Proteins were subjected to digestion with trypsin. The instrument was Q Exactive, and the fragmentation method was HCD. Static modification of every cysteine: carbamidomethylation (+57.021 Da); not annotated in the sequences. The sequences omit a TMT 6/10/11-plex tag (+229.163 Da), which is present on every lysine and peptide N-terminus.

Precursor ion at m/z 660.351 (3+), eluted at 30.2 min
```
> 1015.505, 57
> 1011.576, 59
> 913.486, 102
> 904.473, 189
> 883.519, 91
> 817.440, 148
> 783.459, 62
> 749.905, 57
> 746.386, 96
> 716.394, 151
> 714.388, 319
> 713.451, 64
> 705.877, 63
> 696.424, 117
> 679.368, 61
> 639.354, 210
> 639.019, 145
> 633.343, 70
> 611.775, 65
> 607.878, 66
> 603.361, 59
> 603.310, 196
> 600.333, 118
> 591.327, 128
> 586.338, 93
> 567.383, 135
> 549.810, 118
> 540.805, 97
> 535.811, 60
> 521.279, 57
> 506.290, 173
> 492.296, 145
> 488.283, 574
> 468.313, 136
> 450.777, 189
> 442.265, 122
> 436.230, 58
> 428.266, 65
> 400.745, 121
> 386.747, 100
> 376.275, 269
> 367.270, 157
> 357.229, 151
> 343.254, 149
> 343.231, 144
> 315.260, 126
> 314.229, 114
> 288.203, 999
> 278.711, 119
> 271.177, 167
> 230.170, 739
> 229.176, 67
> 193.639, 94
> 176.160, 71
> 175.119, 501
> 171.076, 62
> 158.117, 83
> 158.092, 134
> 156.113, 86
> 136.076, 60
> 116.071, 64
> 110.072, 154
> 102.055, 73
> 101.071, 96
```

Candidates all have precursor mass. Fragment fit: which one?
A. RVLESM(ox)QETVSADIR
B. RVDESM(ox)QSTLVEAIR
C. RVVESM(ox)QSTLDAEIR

RVVESM(ox)QSTLDAEIR, choice C.

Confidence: almost certain
Peaks accounted for: imm. Q 101.071, imm. E 102.055, y1-NH3 158.092, y1 175.119, b1++ 193.639, cleaved tag 230.170, y2-NH3 271.177, y2 288.203, b4++ 357.229, b5++ 400.745, b2-NH3 468.313, y4 488.283, b3-NH3 567.383, y5 603.310, p-CH4SO+++ 639.019, p-CH4SO+++ isotope 639.354, b4-NH3 696.424, b4 713.451, y6 716.394, b11++ 746.386, b5-NH3 783.459, y7 817.440, b6-CH4SO 883.519, y8 904.473, b7-CH4SO 1011.576, y9-NH3 1015.505